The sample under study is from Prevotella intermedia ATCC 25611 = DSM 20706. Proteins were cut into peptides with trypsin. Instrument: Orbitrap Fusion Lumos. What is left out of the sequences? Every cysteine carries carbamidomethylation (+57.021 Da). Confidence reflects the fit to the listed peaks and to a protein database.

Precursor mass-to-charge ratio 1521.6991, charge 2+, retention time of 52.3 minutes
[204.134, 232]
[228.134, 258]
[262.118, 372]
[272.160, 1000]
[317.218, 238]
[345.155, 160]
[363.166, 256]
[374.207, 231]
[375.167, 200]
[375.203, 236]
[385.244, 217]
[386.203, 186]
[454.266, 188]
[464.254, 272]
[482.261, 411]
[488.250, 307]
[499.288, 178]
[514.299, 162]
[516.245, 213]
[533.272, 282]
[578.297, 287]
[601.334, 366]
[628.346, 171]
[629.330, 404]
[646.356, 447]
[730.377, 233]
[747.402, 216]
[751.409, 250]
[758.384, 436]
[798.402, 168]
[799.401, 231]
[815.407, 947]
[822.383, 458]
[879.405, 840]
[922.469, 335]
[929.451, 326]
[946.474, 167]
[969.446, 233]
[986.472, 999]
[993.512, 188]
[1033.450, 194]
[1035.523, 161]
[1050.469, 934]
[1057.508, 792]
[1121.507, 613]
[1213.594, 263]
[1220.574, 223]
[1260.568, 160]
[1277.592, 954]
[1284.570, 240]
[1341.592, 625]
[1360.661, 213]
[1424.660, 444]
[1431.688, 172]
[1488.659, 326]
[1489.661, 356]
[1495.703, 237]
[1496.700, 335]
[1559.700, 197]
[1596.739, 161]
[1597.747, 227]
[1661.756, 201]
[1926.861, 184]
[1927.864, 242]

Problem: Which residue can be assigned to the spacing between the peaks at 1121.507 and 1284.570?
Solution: Here the gap is 163.063, a match for tyrosine (Y) with its residue mass of 163.063.

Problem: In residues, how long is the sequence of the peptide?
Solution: It has 29 residues.

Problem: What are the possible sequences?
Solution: TGIINFTSFASNETAFGYAGNGPM[+15.9949]NM[+15.9949]IGK
Confidence in the match: confident, 99%

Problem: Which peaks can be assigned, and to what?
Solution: 204.134 y(2)+ | 228.134 internal-IN | 262.118 internal-NF | 272.160 b(3)+ | 317.218 y(3)+ | 345.155 internal-NFT-H2O | 363.166 internal-NFT | 375.167 internal-NM[+15.9949]I | 375.203 internal-INF | 385.244 b(4)+ | 464.254 y(4)+ | 482.261 b(5)-NH3+ | 499.288 b(5)+ | 514.299 y(5)-CH4SO+ | 578.297 y(5)+ | 628.346 b(6)-H2O+ | 629.330 b(6)-NH3+ | 646.356 b(6)+ | 730.377 b(7)-NH3+ | 747.402 b(7)+ | 758.384 y(7)-CH4SO+ | 815.407 y(8)-CH4SO+ | 822.383 y(7)+ | 879.405 y(8)+ | 929.451 y(9)-CH4SO+ | 986.472 y(10)-CH4SO+ | 1033.450 y(10)-NH3+ | 1035.523 b(10)-NH3+ | 1050.469 y(10)+ | 1057.508 y(11)-CH4SO+ | 1121.507 y(11)+ | 1220.574 y(12)-CH4SO+ | 1277.592 y(13)-CH4SO+ | 1284.570 y(12)+ | 1341.592 y(13)+ | 1424.660 y(14)-CH4SO+ | 1488.659 y(14)+ | 1489.661 y(14)+ iso1 | 1495.703 y(15)-CH4SO+ | 1496.700 y(15)-CH4SO+ iso1 | 1559.700 y(15)+ | 1596.739 y(16)-CH4SO+ | 1597.747 y(16)-CH4SO+ iso1 | 1926.861 y(19)-CH4SO+ | 1927.864 y(19)-CH4SO+ iso1

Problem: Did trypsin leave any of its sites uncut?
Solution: The peptide contains none.